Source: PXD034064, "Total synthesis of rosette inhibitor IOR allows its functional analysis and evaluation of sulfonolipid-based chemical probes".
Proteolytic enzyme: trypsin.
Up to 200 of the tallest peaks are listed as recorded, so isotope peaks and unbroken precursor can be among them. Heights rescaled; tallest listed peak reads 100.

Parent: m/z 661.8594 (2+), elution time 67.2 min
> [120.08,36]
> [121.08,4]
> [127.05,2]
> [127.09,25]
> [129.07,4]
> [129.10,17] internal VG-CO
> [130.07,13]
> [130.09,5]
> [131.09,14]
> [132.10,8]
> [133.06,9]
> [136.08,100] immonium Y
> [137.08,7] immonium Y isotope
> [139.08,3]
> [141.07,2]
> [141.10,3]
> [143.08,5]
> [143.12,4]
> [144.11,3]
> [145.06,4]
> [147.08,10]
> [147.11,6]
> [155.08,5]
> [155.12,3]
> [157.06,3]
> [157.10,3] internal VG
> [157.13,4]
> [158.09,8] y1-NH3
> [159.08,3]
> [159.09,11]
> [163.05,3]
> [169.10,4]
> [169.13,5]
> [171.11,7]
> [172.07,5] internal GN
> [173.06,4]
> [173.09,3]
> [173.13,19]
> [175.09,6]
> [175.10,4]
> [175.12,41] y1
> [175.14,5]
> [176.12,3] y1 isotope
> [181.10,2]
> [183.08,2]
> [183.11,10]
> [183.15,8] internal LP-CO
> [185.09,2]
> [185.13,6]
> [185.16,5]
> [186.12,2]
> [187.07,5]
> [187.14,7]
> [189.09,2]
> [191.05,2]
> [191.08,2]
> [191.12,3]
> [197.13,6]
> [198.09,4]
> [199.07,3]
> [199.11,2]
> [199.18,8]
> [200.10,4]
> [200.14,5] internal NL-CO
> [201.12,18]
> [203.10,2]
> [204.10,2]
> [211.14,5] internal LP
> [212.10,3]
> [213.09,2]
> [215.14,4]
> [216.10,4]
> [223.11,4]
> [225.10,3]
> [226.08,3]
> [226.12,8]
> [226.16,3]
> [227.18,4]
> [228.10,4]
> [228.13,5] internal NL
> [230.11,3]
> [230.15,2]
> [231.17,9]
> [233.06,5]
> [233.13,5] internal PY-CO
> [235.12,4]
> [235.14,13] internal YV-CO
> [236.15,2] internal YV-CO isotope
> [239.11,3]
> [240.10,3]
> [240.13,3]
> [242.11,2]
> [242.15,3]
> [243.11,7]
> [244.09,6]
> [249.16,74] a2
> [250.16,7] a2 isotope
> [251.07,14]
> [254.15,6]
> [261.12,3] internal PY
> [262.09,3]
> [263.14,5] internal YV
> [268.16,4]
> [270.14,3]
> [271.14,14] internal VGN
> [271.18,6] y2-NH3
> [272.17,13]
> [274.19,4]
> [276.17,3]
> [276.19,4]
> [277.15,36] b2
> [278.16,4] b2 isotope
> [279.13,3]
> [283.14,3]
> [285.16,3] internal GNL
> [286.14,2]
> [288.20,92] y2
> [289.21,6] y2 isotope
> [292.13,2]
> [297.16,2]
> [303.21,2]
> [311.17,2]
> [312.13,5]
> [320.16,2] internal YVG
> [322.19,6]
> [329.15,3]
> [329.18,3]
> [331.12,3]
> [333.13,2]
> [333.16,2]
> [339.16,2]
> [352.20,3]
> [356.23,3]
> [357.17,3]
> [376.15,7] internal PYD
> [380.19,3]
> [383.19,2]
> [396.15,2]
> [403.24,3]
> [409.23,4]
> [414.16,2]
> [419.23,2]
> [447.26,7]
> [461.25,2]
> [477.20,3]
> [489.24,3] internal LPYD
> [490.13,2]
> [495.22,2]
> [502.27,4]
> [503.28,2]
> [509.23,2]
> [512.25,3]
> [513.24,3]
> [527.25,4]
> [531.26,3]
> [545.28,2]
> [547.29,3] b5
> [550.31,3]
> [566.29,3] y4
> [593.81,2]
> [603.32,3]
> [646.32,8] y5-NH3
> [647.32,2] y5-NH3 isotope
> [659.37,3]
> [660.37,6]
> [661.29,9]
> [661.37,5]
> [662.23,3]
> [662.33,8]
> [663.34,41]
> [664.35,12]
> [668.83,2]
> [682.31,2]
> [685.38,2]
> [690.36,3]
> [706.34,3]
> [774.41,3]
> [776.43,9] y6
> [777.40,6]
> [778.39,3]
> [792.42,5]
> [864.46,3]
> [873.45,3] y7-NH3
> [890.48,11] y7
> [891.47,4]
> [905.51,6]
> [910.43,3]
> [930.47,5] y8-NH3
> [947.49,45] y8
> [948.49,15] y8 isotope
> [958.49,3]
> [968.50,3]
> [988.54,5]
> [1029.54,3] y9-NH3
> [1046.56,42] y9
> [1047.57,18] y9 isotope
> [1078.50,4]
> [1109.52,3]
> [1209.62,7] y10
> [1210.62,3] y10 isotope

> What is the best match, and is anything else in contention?
IYVGNLPYDIR (0.99)

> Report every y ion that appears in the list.
y1, y2, y4, y6, y7, y8, y9 and y10.

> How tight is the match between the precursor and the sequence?
From the calculated m/z, 661.8588, an error of +0.9 ppm follows.

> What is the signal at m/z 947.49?
The peak at m/z 947.49 comes from y8, that is, the last 8 residues (GNLPYDIR), charge 1+.